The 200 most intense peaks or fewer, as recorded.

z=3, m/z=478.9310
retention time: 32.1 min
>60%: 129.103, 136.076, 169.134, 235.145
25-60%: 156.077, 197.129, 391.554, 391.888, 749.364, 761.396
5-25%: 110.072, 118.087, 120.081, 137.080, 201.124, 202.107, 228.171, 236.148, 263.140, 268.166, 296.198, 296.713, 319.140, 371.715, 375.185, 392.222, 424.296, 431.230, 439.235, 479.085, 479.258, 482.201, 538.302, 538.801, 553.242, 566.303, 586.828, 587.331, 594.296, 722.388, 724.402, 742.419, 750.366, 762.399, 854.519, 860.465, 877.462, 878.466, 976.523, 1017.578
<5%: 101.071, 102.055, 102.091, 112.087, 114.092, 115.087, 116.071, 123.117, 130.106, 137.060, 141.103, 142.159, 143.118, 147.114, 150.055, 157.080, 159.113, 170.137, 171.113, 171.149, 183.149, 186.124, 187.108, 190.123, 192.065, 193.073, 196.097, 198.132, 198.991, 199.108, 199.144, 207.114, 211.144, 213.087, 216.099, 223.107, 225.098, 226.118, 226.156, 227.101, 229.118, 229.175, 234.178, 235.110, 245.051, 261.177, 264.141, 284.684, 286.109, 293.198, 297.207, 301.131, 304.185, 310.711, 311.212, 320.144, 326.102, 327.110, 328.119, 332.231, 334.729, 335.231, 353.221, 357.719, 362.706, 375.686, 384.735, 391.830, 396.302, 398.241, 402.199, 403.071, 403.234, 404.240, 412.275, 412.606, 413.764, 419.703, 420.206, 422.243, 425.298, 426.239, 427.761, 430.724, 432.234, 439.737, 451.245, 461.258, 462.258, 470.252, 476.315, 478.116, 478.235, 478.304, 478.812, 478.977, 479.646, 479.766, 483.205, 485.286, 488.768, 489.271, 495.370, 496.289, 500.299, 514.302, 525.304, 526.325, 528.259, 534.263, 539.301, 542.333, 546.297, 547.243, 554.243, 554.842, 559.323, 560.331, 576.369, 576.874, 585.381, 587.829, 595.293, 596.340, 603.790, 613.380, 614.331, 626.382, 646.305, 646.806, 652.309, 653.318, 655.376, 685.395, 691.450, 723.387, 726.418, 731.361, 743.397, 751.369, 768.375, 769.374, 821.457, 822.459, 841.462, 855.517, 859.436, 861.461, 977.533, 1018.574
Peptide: YVPVVKPVAYYH, 0.99
PTMs: none
Calculated monoisotopic mass: 1433.7707 Da
Intensity explained: 63%
Bond coverage: 10 of 11
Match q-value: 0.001
Protein match: Extensin-1-like (LOC103511705, A0A1S3D574)
Position in protein: 117-128
Residues the ladder does not order: Y1-V2
Fragment ions: 110.072 -> immonium H, 136.076 -> immonium Y, 137.080 -> immonium Y iso1, 143.118 -> int VA-CO, 156.077 -> y1, 157.080 -> y1 iso1, 169.134 -> int VP-CO, 170.137 -> int VP-CO iso1, 171.113 -> int VA, 171.149 -> int VV-CO, 197.129 -> int VP, 198.132 -> int VP iso1, 199.144 -> int VV, 207.114 -> int AY-CO, 226.156 -> int KP, 228.171 -> int VK, 229.175 -> int VK iso1, 235.110 -> int AY, 235.145 -> a2, 236.148 -> a2 iso1, 263.140 -> b2, 264.141 -> b2 iso1, 268.166 -> int PVA, 296.198 -> int VPV, 301.131 -> y2-H2O, 319.140 -> y2, 320.144 -> y2 iso1, 375.185 -> y6 2+, 375.686 -> y6 2+ iso1, 391.554 -> y10 3+, 391.888 -> y10 3+ iso1, 392.222 -> y10 3+ iso2, 424.296 -> int PVVK, 425.298 -> int PVVK iso1, 430.724 -> y7-NH3 2+, 431.230 -> int PVAY, 432.234 -> int PVAY iso1, 439.235 -> y7 2+, 439.737 -> y7 2+ iso1, 482.201 -> y3, 483.205 -> y3 iso1, 488.768 -> y8 2+, 489.271 -> y8 2+ iso1, 538.302 -> y9 2+, 538.801 -> y9 2+ iso1, 539.301 -> y9 2+ iso2, 553.242 -> y4, 554.243 -> y4 iso1, 586.828 -> y10 2+, 587.331 -> y10 2+ iso1, 587.829 -> y10 2+ iso2, 594.296 -> int PVAYY, 652.309 -> y5, 653.318 -> y5 iso1, 749.364 -> y6, 750.366 -> y6 iso1, 751.369 -> y6 iso2, 877.462 -> y7, 878.466 -> y7 iso1, 976.523 -> y8, 977.533 -> y8 iso1

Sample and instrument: Species: Diaphorina citri. Digestion protocol: none (no protease). The instrument in this experiment was Orbitrap Fusion Lumos.